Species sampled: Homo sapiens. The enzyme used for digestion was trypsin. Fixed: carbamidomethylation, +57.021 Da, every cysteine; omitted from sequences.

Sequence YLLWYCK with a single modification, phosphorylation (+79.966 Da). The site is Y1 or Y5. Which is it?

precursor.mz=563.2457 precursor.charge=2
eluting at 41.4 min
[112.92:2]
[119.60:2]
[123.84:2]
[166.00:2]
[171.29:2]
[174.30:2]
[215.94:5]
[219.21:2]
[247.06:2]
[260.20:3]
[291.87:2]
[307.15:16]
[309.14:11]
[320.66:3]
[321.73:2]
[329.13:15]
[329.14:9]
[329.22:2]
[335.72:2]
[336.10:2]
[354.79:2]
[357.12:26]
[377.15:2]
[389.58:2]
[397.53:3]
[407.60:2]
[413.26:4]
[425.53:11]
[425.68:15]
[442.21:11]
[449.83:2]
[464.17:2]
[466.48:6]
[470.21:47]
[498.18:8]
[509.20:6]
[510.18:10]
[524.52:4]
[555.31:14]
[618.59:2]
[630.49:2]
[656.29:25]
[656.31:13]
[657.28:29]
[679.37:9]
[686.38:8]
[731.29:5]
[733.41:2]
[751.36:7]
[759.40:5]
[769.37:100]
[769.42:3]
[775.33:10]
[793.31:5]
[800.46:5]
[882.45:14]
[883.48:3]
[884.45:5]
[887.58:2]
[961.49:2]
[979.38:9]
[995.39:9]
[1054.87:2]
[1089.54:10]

Answer: Y1 (Y[Phospho]LLWYCK). The observation of b2 at 357.12, b3 at 470.21 and y5 at 769.37 is consistent with Y1 and inconsistent with Y5.

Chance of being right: 99%
Assigned peaks:
307.15,y2
769.37,y5
882.45,y6
357.12,b2
470.21,b3
656.29,b4
979.38,b6
329.13,a2
442.21,a3
510.18,int WYC